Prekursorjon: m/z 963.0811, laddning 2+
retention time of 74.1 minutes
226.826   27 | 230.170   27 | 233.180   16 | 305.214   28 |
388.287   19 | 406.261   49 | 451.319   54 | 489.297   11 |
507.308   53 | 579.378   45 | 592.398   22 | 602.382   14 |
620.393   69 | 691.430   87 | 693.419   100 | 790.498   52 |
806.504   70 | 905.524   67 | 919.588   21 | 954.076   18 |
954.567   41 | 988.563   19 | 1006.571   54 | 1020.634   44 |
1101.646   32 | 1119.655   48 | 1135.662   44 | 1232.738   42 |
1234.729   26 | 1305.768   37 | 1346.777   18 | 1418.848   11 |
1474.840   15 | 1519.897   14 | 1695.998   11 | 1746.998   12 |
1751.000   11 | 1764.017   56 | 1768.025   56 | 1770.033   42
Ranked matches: {"[TMTpro]-TTIAVDTIINQK[TMTpro]": "99%"}
Mods: a TMTpro tag on the N-terminus and a TMTpro tag on K12
Chemical formula: C73[13C]14H151N17[15N]4O26
Monoisotopic mass: 1924.1490 Da
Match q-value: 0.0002
Neutral mass: 1924.148 Da
Ion assignments: 693.419 is y3, 691.430 is b4, 806.504 is y4, 620.393 is b3, 905.524 is b6, 451.319 is y1, 1006.571 is b7, 507.308 is b2, 790.498 is b5, 406.261 is b1, 1119.655 is b8, 579.378 is y2, 1135.662 is y7, 1020.634 is y6, 1232.738 is b9, 954.567 is precursor-NH3++, 1305.768 is y9, 1101.646 is b8-H2O, 305.214 is cleaved tag, 1234.729 is y8, 592.398 is a3, 919.588 is y5, 988.563 is b7-H2O, 1346.777 is b10, 954.076 is precursor-H2O++, 1474.840 is b11, 602.382 is b3-H2O, 1519.897 is y11, 1418.848 is y10, 489.297 is b2-H2O

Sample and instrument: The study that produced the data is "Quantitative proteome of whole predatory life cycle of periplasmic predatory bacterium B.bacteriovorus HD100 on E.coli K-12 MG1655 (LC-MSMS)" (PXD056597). This sample is of Bdellovibrio bacteriovorus HD100 origin. Digestion enzyme: trypsin. The instrument in this experiment was Orbitrap Fusion Lumos.